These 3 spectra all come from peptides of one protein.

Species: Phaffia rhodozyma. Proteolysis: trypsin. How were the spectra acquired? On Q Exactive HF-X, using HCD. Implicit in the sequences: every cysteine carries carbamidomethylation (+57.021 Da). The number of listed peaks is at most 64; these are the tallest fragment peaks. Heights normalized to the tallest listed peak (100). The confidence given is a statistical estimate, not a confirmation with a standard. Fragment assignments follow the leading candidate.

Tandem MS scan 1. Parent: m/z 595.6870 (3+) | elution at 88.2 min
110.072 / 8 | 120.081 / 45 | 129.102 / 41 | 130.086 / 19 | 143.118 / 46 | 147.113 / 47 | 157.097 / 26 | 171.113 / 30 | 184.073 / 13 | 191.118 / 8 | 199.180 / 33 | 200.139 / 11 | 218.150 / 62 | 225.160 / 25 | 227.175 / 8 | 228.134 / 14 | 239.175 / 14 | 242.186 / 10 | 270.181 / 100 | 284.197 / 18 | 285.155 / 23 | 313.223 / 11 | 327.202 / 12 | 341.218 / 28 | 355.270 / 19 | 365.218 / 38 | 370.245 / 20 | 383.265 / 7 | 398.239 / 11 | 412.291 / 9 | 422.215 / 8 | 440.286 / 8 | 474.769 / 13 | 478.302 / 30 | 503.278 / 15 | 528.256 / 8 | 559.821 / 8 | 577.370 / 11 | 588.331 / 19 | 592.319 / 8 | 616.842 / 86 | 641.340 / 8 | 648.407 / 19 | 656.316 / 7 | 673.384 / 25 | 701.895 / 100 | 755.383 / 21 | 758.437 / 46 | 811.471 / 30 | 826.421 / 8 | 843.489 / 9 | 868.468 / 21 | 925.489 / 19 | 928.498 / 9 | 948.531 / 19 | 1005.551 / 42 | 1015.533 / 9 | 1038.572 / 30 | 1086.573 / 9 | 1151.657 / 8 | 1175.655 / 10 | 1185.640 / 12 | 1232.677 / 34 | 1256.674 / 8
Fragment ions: 110.072 imm. H; 120.081 imm. F; 129.102 a2; 130.086 y1-NH3; 143.118 internal GI-CO; 147.113 y1; 157.097 b2; 171.113 internal GI; 199.180 internal II-CO; 200.139 y2-H2O; 218.150 y2; 227.175 internal II; 228.134 internal GIG; 242.186 a3; 270.181 b3; 284.197 internal GII; 285.155 internal GIGG; 341.218 internal GIIG; 355.270 a4; 365.218 y3; 383.265 b4; 412.291 a5; 440.286 b5; 474.769 y8²⁺; 478.302 y4; 503.278 y9²⁺; 559.821 y10²⁺; 577.370 y5; 588.331 y11²⁺; 616.842 y12²⁺; 648.407 y6; 673.384 y13²⁺; 701.895 y14²⁺; 758.437 y15²⁺; 811.471 y7; 843.489 y17²⁺; 948.531 y8; 1005.551 y9; 1175.655 y11; 1232.677 y12
Candidate: VGIIGIGGLGHYAVLFAK 99%

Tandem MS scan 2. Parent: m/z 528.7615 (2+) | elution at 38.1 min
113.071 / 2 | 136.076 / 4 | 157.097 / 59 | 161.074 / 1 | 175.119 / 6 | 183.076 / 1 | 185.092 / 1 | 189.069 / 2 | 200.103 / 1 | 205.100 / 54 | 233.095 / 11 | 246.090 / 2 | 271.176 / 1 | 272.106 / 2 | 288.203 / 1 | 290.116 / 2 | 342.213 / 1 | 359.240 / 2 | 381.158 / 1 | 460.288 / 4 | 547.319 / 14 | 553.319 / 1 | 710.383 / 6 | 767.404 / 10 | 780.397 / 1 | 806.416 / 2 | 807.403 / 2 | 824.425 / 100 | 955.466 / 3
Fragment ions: 136.076 imm. Y; 161.074 internal MG-CO; 175.119 y1; 189.069 internal MG; 205.100 a2; 233.095 b2; 246.090 internal MGG; 271.176 y2-NH3; 272.106 b3-H2O; 288.203 y2; 290.116 b3; 342.213 y3-NH3; 359.240 y3; 460.288 y4; 547.319 y5; 710.383 y6; 767.404 y7; 806.416 y8-H2O; 807.403 y8-NH3; 824.425 y8; 955.466 y9
Candidate: TMGGYSTAIR 99%

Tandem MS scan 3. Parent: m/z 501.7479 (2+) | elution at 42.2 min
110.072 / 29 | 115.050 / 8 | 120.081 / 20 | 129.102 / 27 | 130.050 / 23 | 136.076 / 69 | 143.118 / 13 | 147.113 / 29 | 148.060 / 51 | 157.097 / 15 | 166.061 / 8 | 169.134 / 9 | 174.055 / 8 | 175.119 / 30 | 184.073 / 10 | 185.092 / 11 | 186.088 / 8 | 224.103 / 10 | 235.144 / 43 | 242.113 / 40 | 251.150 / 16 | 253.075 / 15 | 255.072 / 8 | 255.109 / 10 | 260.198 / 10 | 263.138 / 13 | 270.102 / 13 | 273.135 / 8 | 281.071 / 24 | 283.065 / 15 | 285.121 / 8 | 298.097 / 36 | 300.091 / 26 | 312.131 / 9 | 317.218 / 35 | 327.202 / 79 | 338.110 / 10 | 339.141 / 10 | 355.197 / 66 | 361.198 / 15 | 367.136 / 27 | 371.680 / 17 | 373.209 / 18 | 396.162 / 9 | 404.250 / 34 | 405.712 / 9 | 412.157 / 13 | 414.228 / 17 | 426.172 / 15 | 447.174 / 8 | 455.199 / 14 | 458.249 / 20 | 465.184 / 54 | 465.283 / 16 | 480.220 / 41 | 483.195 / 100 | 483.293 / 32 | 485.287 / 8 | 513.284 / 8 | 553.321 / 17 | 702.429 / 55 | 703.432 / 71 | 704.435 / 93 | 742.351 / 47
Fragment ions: 110.072 imm. H; 130.050 y1-H2O; 136.076 imm. Y; 148.060 y1; 235.144 a2; 263.138 b2; 371.680 b6²⁺; 485.287 a4; 513.284 b4; 742.351 b6
Candidate: YVLHNDIE 98%

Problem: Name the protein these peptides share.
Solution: alcohol dehydrogenase (NADP(+)) (ADH6, A0A0F7SFN0).

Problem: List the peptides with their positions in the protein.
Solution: TMGGYSTAIR (126-135), VGIIGIGGLGHYAVLFAK (178-195), YVLHNDIE (342-349).

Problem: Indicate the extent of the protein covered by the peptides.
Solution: 36 out of 349 residues (10%).